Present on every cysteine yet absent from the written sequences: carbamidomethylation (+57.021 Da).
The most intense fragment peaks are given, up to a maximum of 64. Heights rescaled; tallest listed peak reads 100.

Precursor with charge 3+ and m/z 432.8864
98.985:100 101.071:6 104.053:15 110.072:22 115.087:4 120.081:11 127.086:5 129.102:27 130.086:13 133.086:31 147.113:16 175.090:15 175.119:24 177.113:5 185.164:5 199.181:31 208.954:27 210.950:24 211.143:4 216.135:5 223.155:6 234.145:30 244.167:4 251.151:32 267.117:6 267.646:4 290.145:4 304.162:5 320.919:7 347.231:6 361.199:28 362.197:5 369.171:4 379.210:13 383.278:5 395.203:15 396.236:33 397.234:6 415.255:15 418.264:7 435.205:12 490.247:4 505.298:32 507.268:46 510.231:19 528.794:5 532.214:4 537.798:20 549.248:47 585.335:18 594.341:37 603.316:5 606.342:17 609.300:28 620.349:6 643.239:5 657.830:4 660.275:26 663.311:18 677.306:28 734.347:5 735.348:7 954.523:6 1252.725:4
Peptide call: HLQQLQNMER, probability 99%
PTMs: none | Monoisotopic mass: 1295.6405 Da | Error: -2.4 ppm | Explained intensity: 31% | Bond coverage: 8 of 9 | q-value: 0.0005 | Residues whose order the peaks leave open: H1-L2
Peaks accounted for: 175.12 -> y1; 304.16 -> y2; 435.21 -> y3; 549.25 -> y4; 677.31 -> y5; 251.15 -> b2; 379.21 -> b3; 507.27 -> b4; 620.35 -> b5; 532.21 -> y4-NH3; 660.28 -> y5-NH3; 361.20 -> b3-H2O; 490.25 -> b4-NH3; 223.16 -> a2; 101.07 -> imm(Q); 104.05 -> imm(M); 110.07 -> imm(H)

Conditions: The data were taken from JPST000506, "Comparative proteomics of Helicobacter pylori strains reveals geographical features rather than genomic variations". Experimental condition: organism: Helicobacter pylori. Protease used: trypsin.